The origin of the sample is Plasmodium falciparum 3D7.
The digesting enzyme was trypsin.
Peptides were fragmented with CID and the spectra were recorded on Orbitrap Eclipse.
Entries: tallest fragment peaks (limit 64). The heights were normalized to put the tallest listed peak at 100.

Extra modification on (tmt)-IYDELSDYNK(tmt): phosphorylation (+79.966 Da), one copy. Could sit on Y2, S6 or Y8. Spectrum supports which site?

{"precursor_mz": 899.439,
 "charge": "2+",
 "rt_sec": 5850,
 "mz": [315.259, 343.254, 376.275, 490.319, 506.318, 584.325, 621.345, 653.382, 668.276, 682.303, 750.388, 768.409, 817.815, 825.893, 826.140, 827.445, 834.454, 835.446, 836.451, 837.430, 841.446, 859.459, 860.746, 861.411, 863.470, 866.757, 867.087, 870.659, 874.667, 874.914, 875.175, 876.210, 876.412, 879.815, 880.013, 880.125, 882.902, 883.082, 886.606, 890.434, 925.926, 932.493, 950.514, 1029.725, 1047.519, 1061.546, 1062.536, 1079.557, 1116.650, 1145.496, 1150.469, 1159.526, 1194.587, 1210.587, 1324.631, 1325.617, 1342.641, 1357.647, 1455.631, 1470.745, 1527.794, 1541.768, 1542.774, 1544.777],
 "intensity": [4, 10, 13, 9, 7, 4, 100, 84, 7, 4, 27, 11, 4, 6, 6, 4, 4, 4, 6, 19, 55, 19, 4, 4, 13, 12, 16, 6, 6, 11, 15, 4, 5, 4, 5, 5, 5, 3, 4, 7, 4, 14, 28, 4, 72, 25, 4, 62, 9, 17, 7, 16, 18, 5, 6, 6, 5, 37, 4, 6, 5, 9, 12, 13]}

Modification site S6, peptide (tmt)-IYDELS(ph)DYNK(tmt). The observation of y3 at 653.382, y4 at 768.409 and b7 at 1145.496 is consistent with S6 and inconsistent with Y8. A fit to b2 at 506.318, b3 at 621.345 and b5 at 863.470 is obtained with S6 and not with Y2.

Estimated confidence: 99%
Peaks accounted for: y1 +K(tmt) (376.275), y2 +N (490.319), y3 +Y (653.382), y4 +D (768.409), y9 (1455.631), b1 +(tmt)-I (343.254), b2 +Y (506.318), b3 +D (621.345), b4 +E (750.388), b5 +L (863.470), b7 +S(ph)D (1145.496), y5-H3PO4 (837.430), y6-H3PO4 (950.514), y7-H3PO4 (1079.557), y7-H2O (1159.526), y8-H3PO4 (1194.587), y9-H3PO4 (1357.647), b6-H3PO4 (932.493), b7-H3PO4 (1047.519), b8-H3PO4 (1210.587), b9-H3PO4 (1324.631), a1 (315.259), precursor-H2O²⁺ (890.434)